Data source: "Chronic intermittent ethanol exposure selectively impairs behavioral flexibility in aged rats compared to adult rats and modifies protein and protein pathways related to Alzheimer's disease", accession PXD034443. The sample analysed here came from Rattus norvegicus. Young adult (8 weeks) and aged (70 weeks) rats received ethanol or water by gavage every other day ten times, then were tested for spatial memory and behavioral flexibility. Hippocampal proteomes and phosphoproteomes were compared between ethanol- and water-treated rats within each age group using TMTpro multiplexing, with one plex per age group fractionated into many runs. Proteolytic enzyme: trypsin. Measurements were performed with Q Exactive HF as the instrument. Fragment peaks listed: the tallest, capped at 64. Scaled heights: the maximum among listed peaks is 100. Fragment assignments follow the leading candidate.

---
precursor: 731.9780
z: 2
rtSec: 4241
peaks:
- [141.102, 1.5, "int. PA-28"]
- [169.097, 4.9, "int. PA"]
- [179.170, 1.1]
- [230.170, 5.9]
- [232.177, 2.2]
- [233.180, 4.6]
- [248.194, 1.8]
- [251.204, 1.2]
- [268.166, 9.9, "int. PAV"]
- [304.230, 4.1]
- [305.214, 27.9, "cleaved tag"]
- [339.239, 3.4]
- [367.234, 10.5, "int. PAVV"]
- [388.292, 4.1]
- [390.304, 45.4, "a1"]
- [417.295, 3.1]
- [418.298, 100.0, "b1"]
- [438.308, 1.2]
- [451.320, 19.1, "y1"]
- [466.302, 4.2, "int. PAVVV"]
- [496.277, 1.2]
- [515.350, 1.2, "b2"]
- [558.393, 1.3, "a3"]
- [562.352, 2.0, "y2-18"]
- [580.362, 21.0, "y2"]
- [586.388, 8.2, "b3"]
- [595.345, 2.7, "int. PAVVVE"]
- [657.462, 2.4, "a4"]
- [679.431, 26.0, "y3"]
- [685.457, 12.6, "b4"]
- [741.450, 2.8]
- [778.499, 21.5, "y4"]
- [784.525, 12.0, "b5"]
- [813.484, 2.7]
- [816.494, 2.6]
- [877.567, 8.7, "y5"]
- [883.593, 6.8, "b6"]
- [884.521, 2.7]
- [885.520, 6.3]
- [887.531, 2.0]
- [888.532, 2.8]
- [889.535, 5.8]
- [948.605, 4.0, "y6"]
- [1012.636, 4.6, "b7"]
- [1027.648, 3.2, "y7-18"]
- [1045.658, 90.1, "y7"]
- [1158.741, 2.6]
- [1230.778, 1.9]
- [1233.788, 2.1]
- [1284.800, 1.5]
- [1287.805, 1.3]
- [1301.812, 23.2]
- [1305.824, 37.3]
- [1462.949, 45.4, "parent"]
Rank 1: (tmtpro)-IPAVVVEK(tmtpro) (prob. 0.99)
Modified residues: a TMTpro tag on the N-terminus and a TMTpro tag on K8 | Chemical formula: C56[13C]14H121N11[15N]4O17 | Theoretical neutral mass: 1461.9416 Da | Precursor error: -0.1 ppm | Share of listed intensity explained: 79%